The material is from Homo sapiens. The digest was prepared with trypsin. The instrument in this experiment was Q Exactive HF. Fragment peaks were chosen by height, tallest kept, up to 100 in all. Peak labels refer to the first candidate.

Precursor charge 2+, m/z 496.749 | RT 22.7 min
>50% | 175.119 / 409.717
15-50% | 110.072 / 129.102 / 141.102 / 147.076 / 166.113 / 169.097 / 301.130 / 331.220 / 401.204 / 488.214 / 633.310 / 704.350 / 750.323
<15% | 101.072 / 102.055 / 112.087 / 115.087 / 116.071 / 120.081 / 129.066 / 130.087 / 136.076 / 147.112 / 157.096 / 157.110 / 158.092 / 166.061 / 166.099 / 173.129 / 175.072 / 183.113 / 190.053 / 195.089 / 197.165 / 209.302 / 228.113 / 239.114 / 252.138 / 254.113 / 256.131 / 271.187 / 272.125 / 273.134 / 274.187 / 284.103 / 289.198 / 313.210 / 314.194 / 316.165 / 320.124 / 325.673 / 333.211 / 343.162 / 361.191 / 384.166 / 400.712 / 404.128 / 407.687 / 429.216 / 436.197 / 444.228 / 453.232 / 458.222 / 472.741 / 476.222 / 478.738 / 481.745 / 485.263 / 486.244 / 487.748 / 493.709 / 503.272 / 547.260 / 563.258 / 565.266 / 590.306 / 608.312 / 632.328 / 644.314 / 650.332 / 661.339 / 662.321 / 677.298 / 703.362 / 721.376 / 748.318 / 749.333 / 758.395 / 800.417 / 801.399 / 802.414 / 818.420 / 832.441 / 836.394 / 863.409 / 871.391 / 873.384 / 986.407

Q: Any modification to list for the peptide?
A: No modifications to list.

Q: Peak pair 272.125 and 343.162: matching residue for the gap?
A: The spacing of 71.037 matches alanine (A), whose residue mass is 71.037.

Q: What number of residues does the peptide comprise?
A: 9 residues.

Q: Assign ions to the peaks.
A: 112.087 immonium R-NH3; 120.081 immonium F; 141.102 int(PA-CO); 147.076 a2; 157.110 y1-H2O; 158.092 y1-NH3; 169.097 int(PA); 175.072 b2; 175.119 y1; 252.138 y4^2+; 254.113 b3-H2O; 256.131 int(SPA); 272.125 b3; 313.210 y2-H2O; 314.194 y2-NH3; 316.165 int(PAF); 320.124 int(FGD); 325.673 y5^2+; 331.220 y2; 343.162 b4; 361.191 y6^2+; 400.712 y7-H2O^2+; 401.204 y7-NH3^2+; 409.717 y7^2+; 444.228 y8-H2O^2+; 453.232 y8^2+; 476.222 int(FGDR); 485.263 y4-H2O; 486.244 y4-NH3; 487.748 parent-H2O^2+; 488.214 int(PAFGD); 503.272 y4; 632.328 y5-H2O; 633.310 y5-NH3; 644.314 int(PAFGDR); 650.332 y5; 703.362 y6-H2O; 704.350 y6-NH3; 721.376 y6; 800.417 y7-H2O; 801.399 y7-NH3; 818.420 y7

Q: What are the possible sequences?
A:
#1 SSPAFGDRR	99%

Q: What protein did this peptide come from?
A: Delta-aminolevulinic acid dehydratase (ALAD, P13716), residues 214 to 222.

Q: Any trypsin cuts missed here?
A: It contains 1, located after R8.

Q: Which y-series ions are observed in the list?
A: y1, y2, y4, y5, y6, y7 and y8.

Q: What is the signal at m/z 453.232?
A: It is y8^2+ at m/z 453.232: the last 8 residues (SPAFGDRR), charge 2+.